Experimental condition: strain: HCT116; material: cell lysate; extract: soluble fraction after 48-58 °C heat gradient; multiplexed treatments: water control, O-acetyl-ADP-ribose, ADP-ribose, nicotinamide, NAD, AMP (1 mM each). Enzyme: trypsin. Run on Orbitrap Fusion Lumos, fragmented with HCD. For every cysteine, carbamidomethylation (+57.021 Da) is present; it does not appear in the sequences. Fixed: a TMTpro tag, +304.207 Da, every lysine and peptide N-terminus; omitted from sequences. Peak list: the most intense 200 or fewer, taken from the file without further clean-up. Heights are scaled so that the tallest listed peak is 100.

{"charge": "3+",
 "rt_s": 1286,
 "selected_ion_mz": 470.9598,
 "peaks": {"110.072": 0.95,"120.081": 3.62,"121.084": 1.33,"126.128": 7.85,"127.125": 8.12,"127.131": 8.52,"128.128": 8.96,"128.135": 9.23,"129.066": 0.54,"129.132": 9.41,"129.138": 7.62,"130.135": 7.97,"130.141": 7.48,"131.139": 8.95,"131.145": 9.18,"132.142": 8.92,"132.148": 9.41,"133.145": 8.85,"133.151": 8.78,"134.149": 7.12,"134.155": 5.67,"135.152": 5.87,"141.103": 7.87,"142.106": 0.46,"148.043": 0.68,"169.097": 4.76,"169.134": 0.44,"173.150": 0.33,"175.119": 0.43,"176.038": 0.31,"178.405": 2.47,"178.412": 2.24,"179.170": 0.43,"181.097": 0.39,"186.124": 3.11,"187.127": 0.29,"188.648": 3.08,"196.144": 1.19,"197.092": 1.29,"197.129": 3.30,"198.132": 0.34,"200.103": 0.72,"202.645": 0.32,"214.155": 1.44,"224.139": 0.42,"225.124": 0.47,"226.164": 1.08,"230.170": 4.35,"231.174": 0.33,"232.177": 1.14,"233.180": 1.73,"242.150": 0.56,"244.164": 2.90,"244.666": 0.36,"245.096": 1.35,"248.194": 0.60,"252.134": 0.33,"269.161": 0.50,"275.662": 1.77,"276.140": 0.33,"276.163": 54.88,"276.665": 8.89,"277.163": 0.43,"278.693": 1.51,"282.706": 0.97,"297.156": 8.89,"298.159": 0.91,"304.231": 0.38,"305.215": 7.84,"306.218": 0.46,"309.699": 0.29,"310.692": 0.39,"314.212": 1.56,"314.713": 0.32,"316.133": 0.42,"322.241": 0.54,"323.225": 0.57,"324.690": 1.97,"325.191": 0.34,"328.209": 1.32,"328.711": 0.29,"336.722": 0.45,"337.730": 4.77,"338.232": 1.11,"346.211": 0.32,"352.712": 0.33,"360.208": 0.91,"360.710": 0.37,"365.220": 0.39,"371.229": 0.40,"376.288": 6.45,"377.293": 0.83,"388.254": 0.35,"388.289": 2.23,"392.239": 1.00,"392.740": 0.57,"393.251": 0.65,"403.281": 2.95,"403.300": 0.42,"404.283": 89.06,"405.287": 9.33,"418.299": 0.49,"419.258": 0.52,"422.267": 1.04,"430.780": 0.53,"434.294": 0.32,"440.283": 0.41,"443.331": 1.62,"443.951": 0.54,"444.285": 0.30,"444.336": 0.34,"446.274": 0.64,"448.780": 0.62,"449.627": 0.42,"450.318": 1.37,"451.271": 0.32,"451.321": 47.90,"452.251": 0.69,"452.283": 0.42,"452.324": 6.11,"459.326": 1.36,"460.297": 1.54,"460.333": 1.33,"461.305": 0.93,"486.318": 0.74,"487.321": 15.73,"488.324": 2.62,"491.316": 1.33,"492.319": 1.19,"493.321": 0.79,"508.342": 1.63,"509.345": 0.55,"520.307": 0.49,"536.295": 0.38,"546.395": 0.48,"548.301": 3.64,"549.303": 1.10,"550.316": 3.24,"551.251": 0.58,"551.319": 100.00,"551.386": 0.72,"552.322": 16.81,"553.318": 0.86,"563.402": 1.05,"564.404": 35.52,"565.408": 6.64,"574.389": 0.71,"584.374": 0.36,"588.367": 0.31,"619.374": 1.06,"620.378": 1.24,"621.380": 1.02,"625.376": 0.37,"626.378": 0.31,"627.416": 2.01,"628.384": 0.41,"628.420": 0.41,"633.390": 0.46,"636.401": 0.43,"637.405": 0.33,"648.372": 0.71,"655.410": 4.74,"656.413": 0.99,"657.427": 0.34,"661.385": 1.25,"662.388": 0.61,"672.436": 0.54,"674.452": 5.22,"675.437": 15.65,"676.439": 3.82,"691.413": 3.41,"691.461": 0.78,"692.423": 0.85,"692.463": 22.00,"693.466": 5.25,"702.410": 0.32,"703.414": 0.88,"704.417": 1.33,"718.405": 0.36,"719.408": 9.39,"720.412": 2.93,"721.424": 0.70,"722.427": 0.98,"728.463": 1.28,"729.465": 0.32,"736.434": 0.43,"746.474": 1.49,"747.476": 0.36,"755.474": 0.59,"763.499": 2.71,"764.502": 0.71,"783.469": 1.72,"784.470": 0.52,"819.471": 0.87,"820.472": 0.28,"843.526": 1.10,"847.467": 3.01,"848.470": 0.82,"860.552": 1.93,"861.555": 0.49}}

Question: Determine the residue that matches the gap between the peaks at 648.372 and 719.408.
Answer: With a residue mass of 71.037, alanine (A) matches the gap of 71.036.

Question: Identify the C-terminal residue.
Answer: K = lysine.

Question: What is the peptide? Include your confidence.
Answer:
* VM[Oxidation]PAQLK (99%)

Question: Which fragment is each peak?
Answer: 126.128 reporter ion | 127.125 reporter ion | 127.131 reporter ion | 128.128 reporter ion | 128.135 reporter ion | 129.132 reporter ion | 129.138 reporter ion | 130.135 reporter ion | 130.141 reporter ion | 131.139 reporter ion | 131.145 reporter ion | 132.142 reporter ion | 132.148 reporter ion | 133.145 reporter ion | 133.151 reporter ion | 134.149 reporter ion | 134.155 reporter ion | 135.152 reporter ion | 141.103 int(PA-CO) | 142.106 int(PA-CO) M+1 | 169.097 int(PA) | 200.103 int(AQ) | 214.155 int(QL-CO) | 226.164 y_1(2+) | 242.150 int(QL) | 245.096 int(M[Oxidation]P) | 282.706 y_2(2+) | 297.156 int(PAQ) | 298.159 int(PAQ) M+1 | 305.215 whole tag | 306.218 whole tag M+1 | 316.133 int(M[Oxidation]PA) | 376.288 a_1 | 377.293 a_1 M+1 | 404.283 b_1 | 405.287 b_1 M+1 | 422.267 y_5-NH3(2+) | 430.780 y_5(2+) | 434.294 y_1-NH3 | 449.627 precursor-CH4SO(3+) | 451.321 y_1 | 452.324 y_1 M+1 | 487.321 b_2-CH4SO | 488.324 b_2-CH4SO M+1 | 546.395 y_2-H2O | 551.319 b_2 | 552.322 b_2 M+1 | 564.404 y_2 | 565.408 y_2 M+1 | 584.374 b_3-CH4SO | 620.378 a_3 | 621.380 a_3 M+1 | 648.372 b_3 | 655.410 b_4-CH4SO | 656.413 b_4-CH4SO M+1 | 674.452 y_3-H2O | 675.437 y_3-NH3 | 676.439 y_3-NH3 M+1 | 691.413 a_4 | 692.423 a_4 M+1 | 692.463 y_3 | 693.466 y_3 M+1 | 719.408 b_4 | 720.412 b_4 M+1 | 746.474 y_4-NH3 | 747.476 y_4-NH3 M+1 | 763.499 y_4 | 764.502 y_4 M+1 | 783.469 b_5-CH4SO | 784.470 b_5-CH4SO M+1 | 819.471 a_5 | 820.472 a_5 M+1 | 843.526 y_5-NH3 | 847.467 b_5 | 848.470 b_5 M+1 | 860.552 y_5 | 861.555 y_5 M+1

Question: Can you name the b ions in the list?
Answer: b1, b2, b3, b4 and b5.

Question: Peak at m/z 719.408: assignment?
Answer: The peak at m/z 719.408 is the ion b_4, which here means the first 4 residues (VMPA), charge 1+.

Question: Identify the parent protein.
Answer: 26S proteasome non-ATPase regulatory subunit 1 (PSMD1, Q99460), residues 884 to 890.

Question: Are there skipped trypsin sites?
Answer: There are none.